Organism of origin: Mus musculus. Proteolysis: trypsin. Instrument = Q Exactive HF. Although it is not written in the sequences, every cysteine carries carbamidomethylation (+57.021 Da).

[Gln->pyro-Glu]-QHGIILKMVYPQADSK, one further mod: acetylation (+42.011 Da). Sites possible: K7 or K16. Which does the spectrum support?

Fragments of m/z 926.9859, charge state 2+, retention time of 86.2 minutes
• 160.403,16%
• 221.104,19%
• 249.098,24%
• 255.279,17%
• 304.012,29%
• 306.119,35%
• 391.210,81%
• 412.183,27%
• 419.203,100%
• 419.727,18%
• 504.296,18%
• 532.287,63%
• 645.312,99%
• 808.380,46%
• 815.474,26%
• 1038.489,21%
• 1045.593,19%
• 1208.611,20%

The location is K7: [Gln->pyro-Glu]-QHGIILK[Acetyl]MVYPQADSK. The evidence from y6 at 645.312, y7 at 808.380 and b7 at 815.474 fits K7 and not K16.

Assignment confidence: very high
Fragment annotation: 645.312 = y6; 808.380 = y7; 1038.489 = y9; 249.098 = b2; 306.119 = b3; 419.203 = b4; 532.287 = b5; 815.474 = b7; 1045.593 = b9; 221.104 = a2; 391.210 = a4; 412.183 = int PQAD